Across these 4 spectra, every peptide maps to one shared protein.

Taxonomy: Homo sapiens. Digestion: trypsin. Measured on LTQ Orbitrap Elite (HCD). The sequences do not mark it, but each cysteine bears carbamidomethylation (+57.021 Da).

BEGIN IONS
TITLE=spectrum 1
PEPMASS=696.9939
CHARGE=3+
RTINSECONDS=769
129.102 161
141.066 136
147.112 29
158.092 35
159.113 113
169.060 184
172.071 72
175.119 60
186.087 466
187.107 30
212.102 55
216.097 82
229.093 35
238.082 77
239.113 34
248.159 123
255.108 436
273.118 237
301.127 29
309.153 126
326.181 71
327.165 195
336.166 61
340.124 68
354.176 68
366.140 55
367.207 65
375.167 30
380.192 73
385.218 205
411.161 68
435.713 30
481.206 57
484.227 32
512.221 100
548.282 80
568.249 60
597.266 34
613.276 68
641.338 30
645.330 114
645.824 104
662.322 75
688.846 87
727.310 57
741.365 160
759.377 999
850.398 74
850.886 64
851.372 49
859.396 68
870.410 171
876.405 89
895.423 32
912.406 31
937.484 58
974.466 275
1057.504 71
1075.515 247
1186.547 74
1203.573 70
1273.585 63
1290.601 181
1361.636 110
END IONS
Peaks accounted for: [(147.112, "y1"), (248.159, "y2"), (385.218, "y3"), (548.282, "y4"), (662.322, "y5"), (759.377, "y6"), (380.192, "y6²⁺"), (974.466, "y8"), (1075.515, "y9"), (1203.573, "y10"), (1290.601, "y11"), (1361.636, "y12"), (859.396, "y16²⁺"), (186.087, "b2"), (273.118, "b3"), (129.102, "y1-H2O"), (367.207, "y3-H2O"), (741.365, "y6-H2O"), (870.410, "y7-NH3"), (1057.504, "y9-H2O"), (1186.547, "y10-NH3"), (1273.585, "y11-NH3"), (850.398, "y16-H2O²⁺"), (850.886, "y16-NH3²⁺"), (169.060, "b2-NH3"), (255.108, "b3-H2O"), (354.176, "b4-H2O"), (912.406, "b18-H2O²⁺"), (158.092, "a2"), (159.113, "SV-CO internal"), (172.071, "GN internal"), (187.107, "SV internal"), (212.102, "PN internal"), (216.097, "SQ internal"), (229.093, "GNG internal"), (239.113, "HT internal"), (301.127, "YH internal"), (375.167, "PNY internal"), (512.221, "PNYH internal"), (613.276, "PNYHT internal")]
Best hit: ANSVGNGQASQTSQPNYHTK [99%]

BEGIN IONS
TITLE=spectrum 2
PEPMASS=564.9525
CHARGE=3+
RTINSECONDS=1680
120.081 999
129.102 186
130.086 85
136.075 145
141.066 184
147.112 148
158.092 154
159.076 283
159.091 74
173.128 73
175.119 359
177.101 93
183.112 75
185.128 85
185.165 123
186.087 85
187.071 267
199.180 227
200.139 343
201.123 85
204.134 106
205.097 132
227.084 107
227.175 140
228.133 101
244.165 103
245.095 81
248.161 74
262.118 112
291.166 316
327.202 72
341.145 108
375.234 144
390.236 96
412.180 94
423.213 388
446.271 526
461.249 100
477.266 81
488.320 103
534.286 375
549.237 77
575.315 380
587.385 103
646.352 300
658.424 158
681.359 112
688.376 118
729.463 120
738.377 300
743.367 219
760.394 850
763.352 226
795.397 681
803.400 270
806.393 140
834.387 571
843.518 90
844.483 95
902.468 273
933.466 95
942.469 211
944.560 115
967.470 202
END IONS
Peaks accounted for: [(175.119, "y1"), (375.234, "y3"), (446.271, "y4"), (575.315, "y5"), (646.352, "y6"), (760.394, "y7"), (423.213, "b3"), (763.352, "b6"), (834.387, "b7"), (933.466, "b8"), (158.092, "y1-NH3"), (743.367, "y7-NH3"), (806.393, "a7"), (341.145, "PEN internal"), (412.180, "PENA internal"), (159.091, "immonium W")]
Best hit: WVHPENAVNAEASLR [99%]
Probably co-isolated: LATNAAVTVLR/2 at m/z 564.84, with b2 185.128, y4 488.320, y5 587.385, y6 658.424, y7 729.463

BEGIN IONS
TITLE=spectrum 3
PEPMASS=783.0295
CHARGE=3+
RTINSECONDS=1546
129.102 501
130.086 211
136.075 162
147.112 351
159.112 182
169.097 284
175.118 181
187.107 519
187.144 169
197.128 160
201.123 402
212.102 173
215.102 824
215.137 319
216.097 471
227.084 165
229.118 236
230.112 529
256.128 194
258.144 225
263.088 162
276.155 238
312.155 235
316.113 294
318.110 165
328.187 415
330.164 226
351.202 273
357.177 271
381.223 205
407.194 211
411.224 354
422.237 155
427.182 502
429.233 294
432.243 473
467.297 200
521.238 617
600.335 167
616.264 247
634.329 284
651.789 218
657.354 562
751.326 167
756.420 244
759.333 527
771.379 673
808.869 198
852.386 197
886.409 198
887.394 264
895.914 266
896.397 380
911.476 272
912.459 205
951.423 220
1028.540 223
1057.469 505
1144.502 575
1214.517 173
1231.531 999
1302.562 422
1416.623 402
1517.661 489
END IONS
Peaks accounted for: [(147.112, "y1"), (276.155, "y2"), (407.194, "y3"), (521.238, "y4"), (771.379, "y6"), (886.409, "y7"), (1057.469, "y9"), (1144.502, "y10"), (1231.531, "y11"), (1302.562, "y12"), (651.789, "y12²⁺"), (1416.623, "y13"), (1517.661, "y14"), (759.333, "y14²⁺"), (808.869, "y15²⁺"), (852.386, "y16²⁺"), (215.102, "b2"), (328.187, "b3"), (429.233, "b4"), (129.102, "y1-H2O"), (130.086, "y1-NH3"), (258.144, "y2-H2O"), (1214.517, "y11-NH3"), (887.394, "y17-NH3²⁺"), (951.423, "y18-NH3²⁺"), (411.224, "b4-H2O"), (187.107, "a2"), (187.144, "LT-CO internal"), (197.128, "LT-H2O internal"), (201.123, "VT internal"), (212.102, "TQ-H2O internal"), (215.137, "LT internal"), (216.097, "QS internal"), (229.118, "DL internal"), (230.112, "TQ internal"), (312.155, "DLT-H2O internal"), (330.164, "DLT internal")]
Best hit: VDLTQSSVTNASSGNDHLNMEK [99%]

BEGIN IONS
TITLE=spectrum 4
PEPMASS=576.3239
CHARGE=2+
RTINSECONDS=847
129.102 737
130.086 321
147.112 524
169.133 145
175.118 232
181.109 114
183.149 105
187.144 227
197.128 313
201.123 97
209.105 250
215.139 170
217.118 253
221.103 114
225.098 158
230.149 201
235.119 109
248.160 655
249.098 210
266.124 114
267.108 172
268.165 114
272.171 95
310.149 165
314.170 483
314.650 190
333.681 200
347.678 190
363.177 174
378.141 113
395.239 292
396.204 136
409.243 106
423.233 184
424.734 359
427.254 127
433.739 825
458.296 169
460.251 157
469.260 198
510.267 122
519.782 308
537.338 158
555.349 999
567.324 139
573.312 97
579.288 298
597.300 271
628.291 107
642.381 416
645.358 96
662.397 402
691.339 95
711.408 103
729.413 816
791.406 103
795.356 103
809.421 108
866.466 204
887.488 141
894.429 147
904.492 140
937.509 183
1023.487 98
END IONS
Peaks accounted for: [(147.112, "y1"), (248.160, "y2"), (458.296, "y4"), (555.349, "y5"), (642.381, "y6"), (729.413, "y7"), (866.466, "y8"), (433.739, "y8²⁺"), (937.509, "y9"), (469.260, "y9²⁺"), (519.782, "y10²⁺"), (215.139, "b2"), (423.233, "b4"), (510.267, "b5"), (597.300, "b6"), (347.678, "b7²⁺"), (791.406, "b8"), (396.204, "b8²⁺"), (904.492, "b9"), (129.102, "y1-H2O"), (130.086, "y1-NH3"), (230.149, "y2-H2O"), (537.338, "y5-H2O"), (711.408, "y7-H2O"), (424.734, "y8-H2O²⁺"), (460.251, "y9-H2O²⁺"), (197.128, "b2-H2O"), (268.165, "b3-H2O"), (579.288, "b6-H2O"), (187.144, "a2"), (395.239, "a4"), (567.324, "p-H2O²⁺"), (181.109, "AH-CO internal"), (209.105, "AH internal"), (225.098, "HS internal"), (310.149, "TAH internal"), (409.243, "PPLT internal")]
Best hit: ITAHSSPPLTK [99%]

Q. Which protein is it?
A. Probable JmjC domain-containing histone demethylation protein 2C (JMJD1C, Q15652).